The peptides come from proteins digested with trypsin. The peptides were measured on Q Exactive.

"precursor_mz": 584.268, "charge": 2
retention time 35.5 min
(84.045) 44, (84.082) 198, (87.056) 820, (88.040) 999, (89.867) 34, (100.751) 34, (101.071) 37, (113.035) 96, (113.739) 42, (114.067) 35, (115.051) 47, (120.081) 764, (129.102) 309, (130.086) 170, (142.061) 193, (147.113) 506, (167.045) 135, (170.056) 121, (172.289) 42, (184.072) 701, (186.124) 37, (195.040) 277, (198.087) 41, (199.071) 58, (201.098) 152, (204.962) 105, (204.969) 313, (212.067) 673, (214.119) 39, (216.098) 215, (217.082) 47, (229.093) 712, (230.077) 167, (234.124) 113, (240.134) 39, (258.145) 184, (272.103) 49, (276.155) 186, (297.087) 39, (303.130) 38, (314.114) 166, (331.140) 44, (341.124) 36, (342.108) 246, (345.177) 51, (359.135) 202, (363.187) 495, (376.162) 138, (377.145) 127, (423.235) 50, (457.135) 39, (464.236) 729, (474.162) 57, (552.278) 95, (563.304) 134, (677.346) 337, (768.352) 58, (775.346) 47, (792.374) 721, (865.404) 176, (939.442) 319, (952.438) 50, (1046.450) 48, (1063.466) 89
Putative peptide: NNFDNVTSEK
Match confidence: 99%
Competing matches: none
PTMs: none
Chemical formula: C48H74N14O20
Calculated monoisotopic mass: 1166.5204 Da
Matched intensity: 71%
Backbone bonds with an ion: 8 of 9
Ion assignments: 147.113 -> y1, 276.155 -> y2, 363.187 -> y3, 464.236 -> y4, 563.304 -> y5, 677.346 -> y6, 792.374 -> y7, 939.442 -> y8, 229.093 -> b2, 376.162 -> b3, 129.102 -> y1-H2O, 130.086 -> y1-NH3, 258.145 -> y2-H2O, 345.177 -> y3-H2O, 775.346 -> y7-NH3, 212.067 -> b2-NH3, 359.135 -> b3-NH3, 474.162 -> b4-NH3, 87.056 -> a1, 201.098 -> a2, 186.124 -> NV-CO internal, 199.071 -> SE-H2O internal, 214.119 -> NV internal, 217.082 -> SE internal, 230.077 -> DN internal, 377.145 -> NFD internal, 84.045 -> Imm-E-H2O, 84.082 -> Imm-K-NH3, 88.040 -> Imm-D, 120.081 -> Imm-F